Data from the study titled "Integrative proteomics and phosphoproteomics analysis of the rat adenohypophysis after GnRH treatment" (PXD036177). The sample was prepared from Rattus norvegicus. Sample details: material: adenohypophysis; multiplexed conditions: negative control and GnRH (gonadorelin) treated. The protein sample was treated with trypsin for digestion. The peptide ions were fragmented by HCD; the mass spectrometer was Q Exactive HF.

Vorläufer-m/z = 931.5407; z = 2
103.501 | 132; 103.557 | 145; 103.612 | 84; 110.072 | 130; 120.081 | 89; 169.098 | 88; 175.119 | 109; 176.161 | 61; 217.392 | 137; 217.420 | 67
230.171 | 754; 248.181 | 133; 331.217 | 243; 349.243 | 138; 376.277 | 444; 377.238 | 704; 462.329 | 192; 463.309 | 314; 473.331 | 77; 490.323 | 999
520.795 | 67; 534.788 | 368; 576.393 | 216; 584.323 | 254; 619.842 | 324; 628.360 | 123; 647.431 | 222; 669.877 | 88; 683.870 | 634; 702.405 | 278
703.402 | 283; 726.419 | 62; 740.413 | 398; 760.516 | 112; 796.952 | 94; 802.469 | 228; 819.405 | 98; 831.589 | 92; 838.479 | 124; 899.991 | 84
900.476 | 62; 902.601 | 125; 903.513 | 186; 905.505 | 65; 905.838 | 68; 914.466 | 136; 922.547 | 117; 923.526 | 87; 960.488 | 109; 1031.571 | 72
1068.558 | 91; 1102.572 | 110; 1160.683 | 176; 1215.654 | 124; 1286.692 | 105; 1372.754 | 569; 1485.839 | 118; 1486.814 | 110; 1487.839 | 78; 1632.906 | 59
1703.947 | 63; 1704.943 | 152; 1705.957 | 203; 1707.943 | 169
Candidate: (+229.16)-FLPDEEAALALSK(+229.16)
Estimated confidence: 0.99
Molecular formula: C80[13C]8H142N16[15N]2O25
Mass error: +3.5 ppm
Bonds covered: 9 of 12
From protein: Cullin-7 (Cul7, D3ZEF4)
Residues: 1005-1017
Neutral mass: 1861.067 Da
Residues the ladder does not order: P3-D4
Peaks accounted for: Imm-F at 120.081 | tag ion at 230.171 | a1+ at 349.243 | y1+ at 376.277 | b1+ at 377.238 | a2+ at 462.329 | y2+ at 463.309 | b2+ at 490.323 | y3+ at 576.393 | y4+ at 647.431 | b4+ at 702.405 | y5+ at 760.516 | y7+ at 902.601 | prec-H2O++ at 922.547 | b6+ at 960.488 | b8+ at 1102.572 | y9+ at 1160.683 | b9+ at 1215.654 | b10+ at 1286.692 | y11+ at 1372.754 | y12+ at 1485.839 | b12+ at 1486.814